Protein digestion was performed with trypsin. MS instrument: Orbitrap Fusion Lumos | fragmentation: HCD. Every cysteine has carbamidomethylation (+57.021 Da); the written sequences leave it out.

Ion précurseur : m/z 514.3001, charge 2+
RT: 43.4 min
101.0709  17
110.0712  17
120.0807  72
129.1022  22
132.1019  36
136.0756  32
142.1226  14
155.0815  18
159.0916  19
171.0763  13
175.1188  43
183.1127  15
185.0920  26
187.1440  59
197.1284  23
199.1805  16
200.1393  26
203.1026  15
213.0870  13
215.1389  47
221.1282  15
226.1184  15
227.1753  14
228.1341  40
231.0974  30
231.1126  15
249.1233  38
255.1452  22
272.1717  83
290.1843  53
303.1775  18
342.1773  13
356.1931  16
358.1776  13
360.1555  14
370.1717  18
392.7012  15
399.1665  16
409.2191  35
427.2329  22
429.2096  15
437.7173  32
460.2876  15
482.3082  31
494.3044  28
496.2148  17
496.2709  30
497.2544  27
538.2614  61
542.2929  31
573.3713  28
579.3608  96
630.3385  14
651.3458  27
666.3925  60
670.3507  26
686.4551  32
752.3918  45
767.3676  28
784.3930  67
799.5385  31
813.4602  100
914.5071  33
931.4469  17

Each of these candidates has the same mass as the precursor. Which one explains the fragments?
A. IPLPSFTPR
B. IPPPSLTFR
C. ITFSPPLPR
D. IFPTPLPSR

C fits best. Tally of matched b and y ions: 3 for A, 2 for B, 9 for C and 2 for D.

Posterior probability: 0.99
Matched peaks: 120.0807 imm. F, 175.1188 y1, 187.1440 a2, 197.1284 b2-H2O, 215.1389 b2, 255.1452 y2-NH3, 272.1717 y2, 290.1843 y5++, 429.2096 int(FSPP), 482.3082 y4, 579.3608 y5, 666.3925 y6, 813.4602 y7, 914.5071 y8